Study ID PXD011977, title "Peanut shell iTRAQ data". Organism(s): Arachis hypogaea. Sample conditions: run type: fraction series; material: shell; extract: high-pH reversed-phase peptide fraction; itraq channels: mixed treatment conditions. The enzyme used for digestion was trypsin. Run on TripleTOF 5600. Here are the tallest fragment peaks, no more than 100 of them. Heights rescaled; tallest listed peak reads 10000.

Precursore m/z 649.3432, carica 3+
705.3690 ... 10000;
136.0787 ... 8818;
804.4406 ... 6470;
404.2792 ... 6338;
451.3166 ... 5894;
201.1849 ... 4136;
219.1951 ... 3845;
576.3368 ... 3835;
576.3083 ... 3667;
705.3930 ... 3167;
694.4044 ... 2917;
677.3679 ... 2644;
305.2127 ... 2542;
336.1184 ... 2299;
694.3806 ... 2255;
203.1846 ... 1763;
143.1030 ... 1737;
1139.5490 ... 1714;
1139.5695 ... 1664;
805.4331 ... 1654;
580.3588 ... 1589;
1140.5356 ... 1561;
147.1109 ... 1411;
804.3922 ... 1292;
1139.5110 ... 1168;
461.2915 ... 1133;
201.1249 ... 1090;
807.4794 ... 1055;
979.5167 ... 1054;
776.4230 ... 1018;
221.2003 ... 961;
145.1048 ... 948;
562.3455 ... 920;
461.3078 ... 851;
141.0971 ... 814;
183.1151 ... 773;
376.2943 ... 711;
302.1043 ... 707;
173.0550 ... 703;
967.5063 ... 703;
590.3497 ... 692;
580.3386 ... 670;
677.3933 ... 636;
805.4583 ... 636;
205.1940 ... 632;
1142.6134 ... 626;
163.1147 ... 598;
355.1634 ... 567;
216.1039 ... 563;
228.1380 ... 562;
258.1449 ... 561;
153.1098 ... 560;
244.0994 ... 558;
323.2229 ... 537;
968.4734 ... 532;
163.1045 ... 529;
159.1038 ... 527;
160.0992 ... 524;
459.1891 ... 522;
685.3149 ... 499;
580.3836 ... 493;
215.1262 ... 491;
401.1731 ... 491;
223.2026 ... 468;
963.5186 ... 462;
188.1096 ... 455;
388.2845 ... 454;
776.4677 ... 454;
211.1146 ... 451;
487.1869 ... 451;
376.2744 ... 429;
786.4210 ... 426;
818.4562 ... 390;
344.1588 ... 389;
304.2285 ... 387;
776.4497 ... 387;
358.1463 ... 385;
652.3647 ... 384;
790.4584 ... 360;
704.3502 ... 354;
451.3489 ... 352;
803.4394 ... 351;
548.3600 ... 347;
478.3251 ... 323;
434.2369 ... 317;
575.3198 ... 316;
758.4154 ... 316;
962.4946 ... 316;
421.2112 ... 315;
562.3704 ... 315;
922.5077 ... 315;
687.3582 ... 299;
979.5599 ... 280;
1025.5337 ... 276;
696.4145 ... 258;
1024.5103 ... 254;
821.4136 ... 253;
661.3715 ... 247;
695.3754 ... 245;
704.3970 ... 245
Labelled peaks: 451.32 y1; 580.36 y2; 694.40 y3; 807.48 y4; 922.51 y5; 979.52 y6; 1142.61 y7; 404.28 b1; 461.31 b2; 576.34 b3; 705.37 b4; 804.44 b5; 967.51 b6; 1024.51 b7; 1139.55 b8; 562.35 y2-H2O; 677.37 y3-NH3; 790.46 y4-NH3; 962.49 y6-NH3; 687.36 b4-H2O; 786.42 b5-H2O; 336.12 internal YGD; 305.21 cleaved tag
Candidates, best first:
1) [+304.2054]-VGDEVYGDINEK[+304.2054], 0.99
Modified residues: an iTRAQ 8-plex tag on the N-terminus and an iTRAQ 8-plex tag on K12
Chemical formula: C71[13C]14H136N20[15N]2O29
Precursor error: -9.0 ppm
Share of listed intensity explained: 43%
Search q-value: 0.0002
Organism: Arachis hypogaea
Neutral mass: 1945.008 Da
Order taken from the database: none